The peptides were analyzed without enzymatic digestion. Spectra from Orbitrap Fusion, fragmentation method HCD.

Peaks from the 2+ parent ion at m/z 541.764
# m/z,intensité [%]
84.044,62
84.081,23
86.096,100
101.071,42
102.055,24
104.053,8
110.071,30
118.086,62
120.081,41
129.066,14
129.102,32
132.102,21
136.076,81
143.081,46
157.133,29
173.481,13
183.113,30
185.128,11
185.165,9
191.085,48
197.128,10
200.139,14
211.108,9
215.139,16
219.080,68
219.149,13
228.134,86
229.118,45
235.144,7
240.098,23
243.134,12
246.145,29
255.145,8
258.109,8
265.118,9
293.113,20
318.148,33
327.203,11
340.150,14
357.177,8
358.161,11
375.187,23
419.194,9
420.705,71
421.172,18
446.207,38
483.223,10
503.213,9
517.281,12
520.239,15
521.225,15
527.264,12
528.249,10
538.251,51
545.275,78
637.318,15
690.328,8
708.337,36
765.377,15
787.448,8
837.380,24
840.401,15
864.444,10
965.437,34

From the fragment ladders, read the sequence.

From precursor m/z 541.764 and charge 2+, the neutral mass comes to 1081.513 Da.

From a start of water plus a proton (19.018), the y ions read from the C-terminal end:
y1 118.086: +99.068 = V
y2 246.145: +128.059 = Q
y3 375.187: +129.042 = E
y4 538.251: +163.064 = Y
y5 637.318: +99.067 = V
y6 765.377: +128.059 = Q
y7 864.444: +99.067 = V
From the last y ion to the intact peptide (MH+): 218.08 = perhaps A + M(+15.99), or M + S (order unknown)

We read the b series from the N-terminus, starting from a proton (1.007):
b2 219.080: +218.073 = perhaps A + M(+15.99), or M + S (order unknown)
b3 318.148: +99.068 = V
b4 446.207: +128.059 = Q
b5 545.275: +99.068 = V
b6 708.337: +163.062 = Y
b7 837.380: +129.043 = E
b8 965.437: +128.057 = Q
From the last b ion up to MH+ less water: 99.07 = V

Together the steps give <gap 218.073>VQVYEQV, with each open stretch written as its mass.

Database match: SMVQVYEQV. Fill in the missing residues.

- SM: calculated 218.073, observed 218.073
Peptide mass: 1081.511 Da (calculated).

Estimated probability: 99%
Fragment ions:
118.09: y1+
246.15: y2+
375.19: y3+
538.25: y4+
637.32: y5+
765.38: y6+
864.44: y7+
219.08: b2+
318.15: b3+
446.21: b4+
545.28: b5+
708.34: b6+
837.38: b7+
965.44: b8+
228.13: y2-H2O+
229.12: y2-NH3+
357.18: y3-H2O+
358.16: y3-NH3+
520.24: y4-H2O+
521.23: y4-NH3+
527.26: b5-H2O+
528.25: b5-NH3+
690.33: b6-H2O+
191.09: a2+
517.28: a5+
240.10: internal EQ-H2O
258.11: internal EQ
265.12: internal YE-CO
293.11: internal YE
327.20: internal VQV
421.17: internal YEQ
84.04: Imm-E-H2O
101.07: Imm-Q
102.06: Imm-E
104.05: Imm-M
136.08: Imm-Y